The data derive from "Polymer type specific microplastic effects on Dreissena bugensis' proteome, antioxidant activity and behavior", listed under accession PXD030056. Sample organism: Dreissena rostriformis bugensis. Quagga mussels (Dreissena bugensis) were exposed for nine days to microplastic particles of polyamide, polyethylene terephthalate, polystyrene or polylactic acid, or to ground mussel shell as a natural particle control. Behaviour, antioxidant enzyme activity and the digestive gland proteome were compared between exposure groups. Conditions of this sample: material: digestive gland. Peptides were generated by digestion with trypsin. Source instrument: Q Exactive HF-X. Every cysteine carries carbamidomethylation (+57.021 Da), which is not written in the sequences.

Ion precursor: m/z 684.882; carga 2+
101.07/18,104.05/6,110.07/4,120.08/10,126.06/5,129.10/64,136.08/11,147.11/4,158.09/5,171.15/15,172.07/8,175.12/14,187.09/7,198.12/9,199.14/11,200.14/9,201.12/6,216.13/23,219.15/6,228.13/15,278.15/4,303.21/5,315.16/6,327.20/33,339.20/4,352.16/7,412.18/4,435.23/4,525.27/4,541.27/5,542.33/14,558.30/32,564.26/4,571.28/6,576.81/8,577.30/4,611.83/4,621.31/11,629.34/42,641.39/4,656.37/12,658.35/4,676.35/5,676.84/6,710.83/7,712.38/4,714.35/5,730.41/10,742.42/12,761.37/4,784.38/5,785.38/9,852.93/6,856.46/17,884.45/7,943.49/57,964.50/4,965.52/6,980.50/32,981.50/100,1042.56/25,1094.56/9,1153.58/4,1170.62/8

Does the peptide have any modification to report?
No modification to report.

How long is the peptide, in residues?
The peptide has 13 residues.

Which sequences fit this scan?
VVQVSNIAPNATR [99%]

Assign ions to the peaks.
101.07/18 [immonium Q],104.05/6 [none],110.07/4 [none],120.08/10 [none],126.06/5 [none],129.10/64 [none],136.08/11 [none],147.11/4 [none],158.09/5 [y1-17],171.15/15 [a2],172.07/8 [none],175.12/14 [y1],187.09/7 [none],198.12/9 [none],199.14/11 [b2],200.14/9 [none],201.12/6 [none],216.13/23 [none],219.15/6 [none],228.13/15 [none],278.15/4 [none],303.21/5 [none],315.16/6 [internal QVS],327.20/33 [b3],339.20/4 [none],352.16/7 [none],412.18/4 [none],435.23/4 [none],525.27/4 [none],541.27/5 [y5-17],542.33/14 [none],558.30/32 [y5],564.26/4 [none],571.28/6 [none],576.81/8 [y11-18^2+],577.30/4 [y11-17^2+],611.83/4 [none],621.31/11 [none],629.34/42 [y6],641.39/4 [none],656.37/12 [none],658.35/4 [none],676.35/5 [none],676.84/6 [none],710.83/7 [none],712.38/4 [none],714.35/5 [none],730.41/10 [none],742.42/12 [y7],761.37/4 [none],784.38/5 [none],785.38/9 [none],852.93/6 [none],856.46/17 [y8],884.45/7 [none],943.49/57 [y9],964.50/4 [none],965.52/6 [none],980.50/32 [none],981.50/100 [none],1042.56/25 [y10],1094.56/9 [none],1153.58/4 [y11-17],1170.62/8 [y11]

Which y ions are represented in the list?
y1, y5, y6, y7, y8, y9, y10 and y11.

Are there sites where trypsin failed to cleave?
None present.

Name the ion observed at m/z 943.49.
Peak m/z 943.49 -> y9: the last 9 residues (SNIAPNATR), charge 1+.

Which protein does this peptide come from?
RRM domain-containing protein (DPMN_081438, A0A9D4BGI1, Dreissena polymorpha), residues 9 to 21 (shared; other genes: 1).